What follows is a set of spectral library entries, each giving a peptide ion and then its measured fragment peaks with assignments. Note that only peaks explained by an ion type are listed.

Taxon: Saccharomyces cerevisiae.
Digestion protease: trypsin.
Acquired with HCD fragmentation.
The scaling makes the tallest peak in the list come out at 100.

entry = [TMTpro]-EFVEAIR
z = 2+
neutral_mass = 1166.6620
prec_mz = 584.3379
m/z	rel. int. [%]	ion
158.092	16	y1-17
175.119	100	y1
271.176	18	y2-17
288.203	9	y2
300.155	4	int. VEA
305.214	6	intact tag
342.213	10	y3-17
359.240	73	y3
376.186	9	int. FVE
406.262	4	a1
434.257	27	b1
447.224	7	int. FVEA
471.256	4	y4-17
488.283	8	y4
553.331	5	a2
575.333	8	parent-18^2
581.326	45	b2
587.351	9	y5
652.399	9	a3
680.394	44	b3
717.392	4	y6-17
734.419	59	y6
781.441	7	a4
809.436	81	b4
852.478	7	a5
880.473	77	b5
Confidence in the match: 99%

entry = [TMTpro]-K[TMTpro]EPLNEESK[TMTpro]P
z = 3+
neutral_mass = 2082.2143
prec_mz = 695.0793
m/z	rel. int. [%]	ion
305.214	99	intact tag
369.263	35	b1^2
433.784	100	b2^2
538.853	52	b4^2
548.374	59	y2
595.874	45	b5^2
635.406	68	y3
660.396	33	b6^2
660.896	40	b6^2 M+1
689.408	41	parent-17^3
724.917	39	b7^2
737.518	28	b1
764.448	37	y4
768.433	34	b8^2
768.933	38	b8^2 M+1
866.560	52	b2
893.488	30	y5
1007.533	48	y6
1102.607	27	y7-18
1217.670	68	y8
1218.672	83	y8 M+1
Confidence in the match: 99%

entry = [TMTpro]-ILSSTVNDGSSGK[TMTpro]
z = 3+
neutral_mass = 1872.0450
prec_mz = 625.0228
m/z	rel. int. [%]	ion
202.082	6	int. ND-28
214.118	8	int. VN
230.077	19	int. ND
287.098	6	int. NDG
305.214	15	intact tag
329.145	8	int. VND
390.303	11	a1
418.298	64	b1
451.320	38	y1
508.341	100	y2
531.383	51	b2
577.363	5	y3-18
595.373	73	y3
600.403	10	b3-18
618.414	42	b3
682.404	25	y4
687.435	40	b4-18
705.447	31	b4
721.416	7	y5-18
739.426	35	y5
778.499	7	a5
788.483	77	b5-18
806.493	73	b5
836.444	5	y6-18
854.453	18	y6
887.551	20	b6-18
905.561	20	b6
950.484	11	y7-18
968.496	16	y7
1019.603	7	b7
1134.631	6	b8
Confidence in the match: 99%

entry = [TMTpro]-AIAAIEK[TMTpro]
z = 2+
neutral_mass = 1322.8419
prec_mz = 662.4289
m/z	rel. int. [%]	ion
305.214	31	intact tag
348.256	16	a1
376.251	79	b1
451.319	100	y1
489.334	10	b2
560.371	8	b3
562.352	13	y2-18
580.361	10	y2
631.409	14	b4
764.481	8	y4
835.519	10	y5
873.533	48	b6
948.601	33	y6
Confidence in the match: 99%